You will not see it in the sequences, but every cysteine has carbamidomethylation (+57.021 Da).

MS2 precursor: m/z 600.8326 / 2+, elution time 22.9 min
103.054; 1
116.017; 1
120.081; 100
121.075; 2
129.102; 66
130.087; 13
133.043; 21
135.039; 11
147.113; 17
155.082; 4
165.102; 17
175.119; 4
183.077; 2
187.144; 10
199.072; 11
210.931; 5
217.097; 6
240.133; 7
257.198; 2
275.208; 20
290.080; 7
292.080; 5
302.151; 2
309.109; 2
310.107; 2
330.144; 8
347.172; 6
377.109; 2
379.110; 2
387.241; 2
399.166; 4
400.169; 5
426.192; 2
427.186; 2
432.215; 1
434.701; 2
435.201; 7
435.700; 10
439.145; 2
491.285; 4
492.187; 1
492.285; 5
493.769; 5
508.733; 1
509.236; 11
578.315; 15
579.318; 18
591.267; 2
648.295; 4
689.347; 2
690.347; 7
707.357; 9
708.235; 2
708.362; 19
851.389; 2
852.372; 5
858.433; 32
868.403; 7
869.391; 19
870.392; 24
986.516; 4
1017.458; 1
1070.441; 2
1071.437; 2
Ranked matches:
1) TIKPLTDEQR - good
Chemical formula: C51H89N15O18
Matched intensity: 10%
Bond coverage: 5 of 9
Species: Clostridioides difficile
Order taken from the database: T1-I2, P4-L5, T6-D7, E8-Q9
Fragment ions:
y1	175.119
a2	187.144
y3	432.215
y8 2+	493.769
y5	648.295
y7	858.433
y8	986.516

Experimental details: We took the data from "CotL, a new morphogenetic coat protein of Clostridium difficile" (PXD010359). Species sampled: Clostridioides difficile 630. The study characterises CotL, a spore coat protein of Clostridioides difficile needed for assembly of the spore coat and exosporium. Shotgun proteomics of purified spores was used to identify spore proteins. Only one run, from strain 630 spores, is deposited here. Experimental condition: strain: 630; material: spores; extract: total spore proteins, urea 8 M. The proteins had been digested by trypsin. Measured on Q Exactive HF (HCD).